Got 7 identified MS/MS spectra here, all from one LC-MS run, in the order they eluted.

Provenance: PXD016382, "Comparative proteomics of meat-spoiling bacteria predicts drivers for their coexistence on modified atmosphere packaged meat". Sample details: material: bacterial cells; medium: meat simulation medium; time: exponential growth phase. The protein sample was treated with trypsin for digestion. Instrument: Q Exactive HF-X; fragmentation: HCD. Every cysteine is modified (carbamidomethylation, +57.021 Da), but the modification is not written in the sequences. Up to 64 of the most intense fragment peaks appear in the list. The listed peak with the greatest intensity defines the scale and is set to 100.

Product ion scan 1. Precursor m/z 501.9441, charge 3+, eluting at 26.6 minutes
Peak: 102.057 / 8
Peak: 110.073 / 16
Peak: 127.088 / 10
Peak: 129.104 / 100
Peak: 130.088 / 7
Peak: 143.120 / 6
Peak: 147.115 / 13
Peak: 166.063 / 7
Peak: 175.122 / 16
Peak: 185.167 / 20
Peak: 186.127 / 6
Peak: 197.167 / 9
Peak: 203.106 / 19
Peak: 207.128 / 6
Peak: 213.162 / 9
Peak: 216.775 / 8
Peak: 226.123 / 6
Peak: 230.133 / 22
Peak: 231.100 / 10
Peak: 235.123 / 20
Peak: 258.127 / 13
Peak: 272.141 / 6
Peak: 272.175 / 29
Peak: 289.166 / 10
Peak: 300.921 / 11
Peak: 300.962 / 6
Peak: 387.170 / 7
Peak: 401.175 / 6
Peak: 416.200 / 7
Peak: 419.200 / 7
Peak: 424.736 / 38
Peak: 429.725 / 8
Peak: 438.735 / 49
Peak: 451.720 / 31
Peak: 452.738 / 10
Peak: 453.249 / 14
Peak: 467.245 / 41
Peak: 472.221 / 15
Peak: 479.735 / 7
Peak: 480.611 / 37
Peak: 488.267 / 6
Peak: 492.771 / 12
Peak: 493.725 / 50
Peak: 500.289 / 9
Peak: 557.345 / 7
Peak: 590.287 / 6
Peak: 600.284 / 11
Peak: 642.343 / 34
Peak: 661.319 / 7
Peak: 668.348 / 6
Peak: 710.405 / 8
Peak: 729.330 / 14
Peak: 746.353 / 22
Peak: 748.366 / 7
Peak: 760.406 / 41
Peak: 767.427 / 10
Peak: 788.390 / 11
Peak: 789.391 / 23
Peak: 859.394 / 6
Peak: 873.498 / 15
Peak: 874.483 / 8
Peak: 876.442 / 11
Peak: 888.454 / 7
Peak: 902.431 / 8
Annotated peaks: 175.122: y1; 272.175: y2; 500.289: y4; 557.345: b5; 859.394: b8-NH3
Call: RVSTLM(ox)GDKVEPR
P(correct): 90%

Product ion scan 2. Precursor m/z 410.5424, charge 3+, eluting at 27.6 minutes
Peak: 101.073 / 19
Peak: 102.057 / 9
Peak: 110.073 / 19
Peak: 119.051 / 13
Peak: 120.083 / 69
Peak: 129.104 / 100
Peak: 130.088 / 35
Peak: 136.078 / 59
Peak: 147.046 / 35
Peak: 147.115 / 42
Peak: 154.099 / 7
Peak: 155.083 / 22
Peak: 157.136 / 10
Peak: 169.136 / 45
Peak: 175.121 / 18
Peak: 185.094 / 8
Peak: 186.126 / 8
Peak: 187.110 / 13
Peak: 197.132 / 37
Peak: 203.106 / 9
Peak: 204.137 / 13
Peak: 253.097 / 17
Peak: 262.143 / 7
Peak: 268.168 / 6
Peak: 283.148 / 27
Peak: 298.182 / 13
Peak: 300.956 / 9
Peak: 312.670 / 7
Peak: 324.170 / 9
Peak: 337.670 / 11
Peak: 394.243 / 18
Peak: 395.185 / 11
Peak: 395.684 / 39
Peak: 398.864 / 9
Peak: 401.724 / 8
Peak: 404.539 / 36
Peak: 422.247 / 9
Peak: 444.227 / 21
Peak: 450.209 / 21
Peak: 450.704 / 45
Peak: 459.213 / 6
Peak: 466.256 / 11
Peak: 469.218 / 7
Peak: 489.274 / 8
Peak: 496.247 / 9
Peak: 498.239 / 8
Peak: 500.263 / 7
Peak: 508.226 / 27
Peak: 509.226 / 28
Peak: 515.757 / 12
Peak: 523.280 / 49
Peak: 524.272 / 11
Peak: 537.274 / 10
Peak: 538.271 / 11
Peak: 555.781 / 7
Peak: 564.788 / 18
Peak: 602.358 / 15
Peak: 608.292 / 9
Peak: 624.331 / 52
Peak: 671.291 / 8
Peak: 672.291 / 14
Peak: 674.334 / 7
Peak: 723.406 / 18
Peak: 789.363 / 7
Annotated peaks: 147.115: y1; 422.247: y3; 537.274: y4; 674.334: y5; 337.670: y5²⁺; 789.363: y6; 395.185: y6²⁺; 459.213: y7²⁺; 515.757: y8²⁺; 129.104: y1-H2O; 130.088: y1-NH3; 450.209: y7-H2O²⁺; 450.704: y7-NH3²⁺; 538.271: b5-H2O; 395.684: b7-H2O²⁺; 469.218: b8-H2O²⁺; 101.073: a1; 404.539: p-H2O³⁺; 110.073: imm(H); 120.083: imm(F)
Call: QAIQDHDFQK
P(correct): 99%

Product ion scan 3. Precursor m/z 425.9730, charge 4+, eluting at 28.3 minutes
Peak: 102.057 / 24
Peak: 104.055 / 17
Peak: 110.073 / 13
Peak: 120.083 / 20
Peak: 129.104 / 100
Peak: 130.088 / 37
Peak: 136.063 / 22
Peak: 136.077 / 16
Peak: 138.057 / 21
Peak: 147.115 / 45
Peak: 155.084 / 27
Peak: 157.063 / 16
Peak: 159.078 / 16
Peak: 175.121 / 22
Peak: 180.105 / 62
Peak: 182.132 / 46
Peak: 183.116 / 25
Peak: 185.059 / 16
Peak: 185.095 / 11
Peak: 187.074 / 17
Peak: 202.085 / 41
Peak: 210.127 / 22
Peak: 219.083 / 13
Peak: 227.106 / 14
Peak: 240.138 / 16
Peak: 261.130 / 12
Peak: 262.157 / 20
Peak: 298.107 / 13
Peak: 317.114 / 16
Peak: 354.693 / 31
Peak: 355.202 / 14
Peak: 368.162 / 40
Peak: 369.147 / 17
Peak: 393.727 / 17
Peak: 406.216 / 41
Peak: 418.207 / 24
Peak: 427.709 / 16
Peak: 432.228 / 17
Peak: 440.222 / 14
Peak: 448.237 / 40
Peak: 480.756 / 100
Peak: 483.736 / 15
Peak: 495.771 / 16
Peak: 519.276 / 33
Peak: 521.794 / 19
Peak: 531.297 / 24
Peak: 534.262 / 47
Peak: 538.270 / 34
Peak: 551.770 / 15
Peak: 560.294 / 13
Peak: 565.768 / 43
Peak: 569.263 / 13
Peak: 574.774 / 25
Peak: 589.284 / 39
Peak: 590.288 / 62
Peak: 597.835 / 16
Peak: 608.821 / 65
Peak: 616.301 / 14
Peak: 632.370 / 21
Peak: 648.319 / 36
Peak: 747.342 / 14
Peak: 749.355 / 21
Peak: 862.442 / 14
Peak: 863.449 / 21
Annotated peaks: 147.115: y1; 749.355: y6; 862.442: y7; 495.771: y8²⁺; 560.294: y9²⁺; 608.821: y10²⁺; 406.216: y10³⁺; 129.104: y1-H2O; 130.088: y1-NH3; 298.107: b3-NH3; 368.162: b4-H2O; 369.147: b4-NH3; 102.057: imm(E)
Call: QADAVPEKISDEDRK
P(correct): 90%
Apparently also in the isolation window: SNDPSKEAWSR, 3+, precursor 426.21. Ions: 175.121: y1; 202.085: b2; 262.157: y2; 317.114: b3; 448.237: y3; 519.276: y4; 648.319: y5; 863.449: y7

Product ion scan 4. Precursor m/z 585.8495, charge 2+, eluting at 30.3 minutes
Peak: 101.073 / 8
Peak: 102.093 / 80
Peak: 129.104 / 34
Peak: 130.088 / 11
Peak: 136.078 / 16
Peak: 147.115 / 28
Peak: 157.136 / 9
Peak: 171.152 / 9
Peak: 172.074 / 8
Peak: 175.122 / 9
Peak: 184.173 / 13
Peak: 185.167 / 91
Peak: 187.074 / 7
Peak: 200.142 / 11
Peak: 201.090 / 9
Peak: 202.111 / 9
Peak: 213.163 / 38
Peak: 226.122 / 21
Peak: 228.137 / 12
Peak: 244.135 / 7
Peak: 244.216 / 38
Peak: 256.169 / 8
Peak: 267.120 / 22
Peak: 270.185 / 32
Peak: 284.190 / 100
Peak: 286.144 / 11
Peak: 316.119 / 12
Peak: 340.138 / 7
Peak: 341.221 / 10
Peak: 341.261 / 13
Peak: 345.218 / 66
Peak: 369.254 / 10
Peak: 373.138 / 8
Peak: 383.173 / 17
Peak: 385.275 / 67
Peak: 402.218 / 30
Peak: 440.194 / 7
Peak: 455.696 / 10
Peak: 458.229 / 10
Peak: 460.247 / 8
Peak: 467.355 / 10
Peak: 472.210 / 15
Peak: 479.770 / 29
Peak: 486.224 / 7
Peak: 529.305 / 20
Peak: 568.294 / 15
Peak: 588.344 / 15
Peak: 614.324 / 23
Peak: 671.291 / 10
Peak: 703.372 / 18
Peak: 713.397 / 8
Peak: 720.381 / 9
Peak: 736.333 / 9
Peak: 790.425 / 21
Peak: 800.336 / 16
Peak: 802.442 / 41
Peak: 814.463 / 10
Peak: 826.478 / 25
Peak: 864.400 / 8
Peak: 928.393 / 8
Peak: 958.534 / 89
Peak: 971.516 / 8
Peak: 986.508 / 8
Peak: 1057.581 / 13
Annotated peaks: 147.115: y1; 345.218: y3; 460.247: y4; 588.344: y5; 703.372: y6; 802.442: y7; 958.534: y9; 479.770: y9²⁺; 529.305: y10²⁺; 213.163: b2; 270.185: b3; 369.254: b4; 826.478: b8; 129.104: y1-H2O; 130.088: y1-NH3; 185.167: a2; 341.261: a4; 256.169: int. VGV; 458.229: int. VDKD
Call: IVGVVDKDPTK
P(correct): 99%
Apparently also in the isolation window: GSVQEDSFM(ox)R, 2+, precursor 586.27. Ions: 175.122: y1; 244.135: b3; 671.291: y5; 800.336: y6; 928.393: y7

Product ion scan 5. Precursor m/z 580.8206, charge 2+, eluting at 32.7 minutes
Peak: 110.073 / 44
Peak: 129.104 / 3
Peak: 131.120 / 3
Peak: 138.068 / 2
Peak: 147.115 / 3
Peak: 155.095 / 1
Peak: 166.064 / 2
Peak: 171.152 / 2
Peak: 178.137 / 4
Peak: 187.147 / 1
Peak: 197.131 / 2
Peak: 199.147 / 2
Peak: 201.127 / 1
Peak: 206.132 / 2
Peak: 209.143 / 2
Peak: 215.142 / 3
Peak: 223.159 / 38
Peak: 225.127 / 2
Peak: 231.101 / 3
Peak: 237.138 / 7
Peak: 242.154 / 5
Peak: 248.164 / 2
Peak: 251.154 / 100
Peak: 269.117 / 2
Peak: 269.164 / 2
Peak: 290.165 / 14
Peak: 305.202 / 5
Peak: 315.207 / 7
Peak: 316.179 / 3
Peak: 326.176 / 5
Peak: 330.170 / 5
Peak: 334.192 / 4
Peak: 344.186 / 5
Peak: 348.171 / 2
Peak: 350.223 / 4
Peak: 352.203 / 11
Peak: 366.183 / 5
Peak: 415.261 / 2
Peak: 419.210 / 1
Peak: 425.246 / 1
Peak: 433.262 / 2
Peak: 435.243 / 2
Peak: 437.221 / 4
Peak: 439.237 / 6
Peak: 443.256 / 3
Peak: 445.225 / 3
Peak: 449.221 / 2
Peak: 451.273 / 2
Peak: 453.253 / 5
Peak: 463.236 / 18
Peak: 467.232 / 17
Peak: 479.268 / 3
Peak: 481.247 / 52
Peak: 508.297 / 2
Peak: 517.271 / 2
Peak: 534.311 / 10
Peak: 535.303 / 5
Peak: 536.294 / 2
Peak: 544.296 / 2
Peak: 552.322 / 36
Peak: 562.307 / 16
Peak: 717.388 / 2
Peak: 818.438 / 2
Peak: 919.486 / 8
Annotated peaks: 147.115: y1; 315.207: y3; 517.271: y5; 717.388: y7; 818.438: y8; 919.486: y9; 242.154: b2; 129.104: y1-H2O; 201.127: y2-NH3; 225.127: b2-NH3; 326.176: b3-NH3
Call: IQTTSLSDPAK
P(correct): 90%

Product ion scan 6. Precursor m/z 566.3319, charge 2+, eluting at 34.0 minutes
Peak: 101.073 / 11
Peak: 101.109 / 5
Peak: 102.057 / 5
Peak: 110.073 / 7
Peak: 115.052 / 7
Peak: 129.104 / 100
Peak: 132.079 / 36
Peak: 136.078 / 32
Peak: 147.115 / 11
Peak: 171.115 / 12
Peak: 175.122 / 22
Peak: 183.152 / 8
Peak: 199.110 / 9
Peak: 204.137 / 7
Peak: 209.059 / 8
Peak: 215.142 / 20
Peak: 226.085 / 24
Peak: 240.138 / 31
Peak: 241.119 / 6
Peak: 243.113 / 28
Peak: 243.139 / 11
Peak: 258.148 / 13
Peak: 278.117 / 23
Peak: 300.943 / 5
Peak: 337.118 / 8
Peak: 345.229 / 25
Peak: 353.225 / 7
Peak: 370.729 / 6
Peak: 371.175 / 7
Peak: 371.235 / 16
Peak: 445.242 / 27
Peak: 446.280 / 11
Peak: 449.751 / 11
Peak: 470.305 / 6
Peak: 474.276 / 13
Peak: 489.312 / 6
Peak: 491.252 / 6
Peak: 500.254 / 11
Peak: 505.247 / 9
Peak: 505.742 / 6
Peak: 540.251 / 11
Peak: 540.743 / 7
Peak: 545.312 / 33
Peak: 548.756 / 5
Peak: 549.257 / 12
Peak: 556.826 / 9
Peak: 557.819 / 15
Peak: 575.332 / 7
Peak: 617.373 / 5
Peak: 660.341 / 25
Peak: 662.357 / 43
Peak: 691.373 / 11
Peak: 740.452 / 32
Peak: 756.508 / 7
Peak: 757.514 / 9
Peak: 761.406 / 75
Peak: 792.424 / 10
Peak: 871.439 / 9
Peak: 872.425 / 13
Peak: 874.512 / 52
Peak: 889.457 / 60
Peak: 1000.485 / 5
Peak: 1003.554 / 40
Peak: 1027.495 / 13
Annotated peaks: 175.122: y1; 446.280: y4; 662.357: y6; 874.512: y8; 1003.554: y9; 258.148: b2; 371.235: b3; 470.305: b4; 240.138: b2-H2O; 241.119: b2-NH3; 353.225: b3-H2O; 101.109: a1; 557.819: p-NH3²⁺; 102.057: imm(E)
Call: KEIVSELASR
P(correct): 99%

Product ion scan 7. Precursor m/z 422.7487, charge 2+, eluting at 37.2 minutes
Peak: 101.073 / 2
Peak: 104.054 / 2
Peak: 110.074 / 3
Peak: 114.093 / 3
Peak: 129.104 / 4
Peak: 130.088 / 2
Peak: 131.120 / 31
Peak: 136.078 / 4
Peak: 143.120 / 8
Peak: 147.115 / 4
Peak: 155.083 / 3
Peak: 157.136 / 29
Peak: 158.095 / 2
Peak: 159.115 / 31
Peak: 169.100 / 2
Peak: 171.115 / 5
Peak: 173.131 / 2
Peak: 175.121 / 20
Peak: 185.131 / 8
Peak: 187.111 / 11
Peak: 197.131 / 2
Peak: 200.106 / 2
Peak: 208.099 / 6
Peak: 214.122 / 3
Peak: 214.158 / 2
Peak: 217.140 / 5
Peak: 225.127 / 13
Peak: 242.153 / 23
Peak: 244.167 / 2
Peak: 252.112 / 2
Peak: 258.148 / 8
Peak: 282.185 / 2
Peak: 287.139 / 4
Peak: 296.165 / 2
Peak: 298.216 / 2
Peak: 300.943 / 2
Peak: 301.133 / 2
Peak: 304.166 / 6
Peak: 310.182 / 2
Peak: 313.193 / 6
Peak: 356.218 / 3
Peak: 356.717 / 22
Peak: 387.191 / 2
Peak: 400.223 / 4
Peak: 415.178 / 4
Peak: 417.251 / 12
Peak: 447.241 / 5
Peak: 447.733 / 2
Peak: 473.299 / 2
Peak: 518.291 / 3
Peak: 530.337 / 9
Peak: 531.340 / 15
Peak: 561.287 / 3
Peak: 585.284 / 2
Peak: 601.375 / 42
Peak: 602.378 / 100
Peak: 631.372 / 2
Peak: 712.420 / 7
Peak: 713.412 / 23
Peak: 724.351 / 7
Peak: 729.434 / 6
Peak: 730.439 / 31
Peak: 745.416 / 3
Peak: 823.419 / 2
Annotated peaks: 147.115: y1; 518.291: y4; 631.372: y5; 745.416: y6; 214.122: b2; 129.104: y1-H2O; 130.088: y1-NH3; 258.148: y2-H2O; 387.191: y3-H2O; 310.182: b3-NH3
Call: VNILEEK
P(correct): 90%
Apparently also in the isolation window: ALSVAVYNHYK, 3+, precursor 422.23. Ions: 185.131: b2; 447.241: y3; 561.287: y4; 724.351: y5; 823.419: y6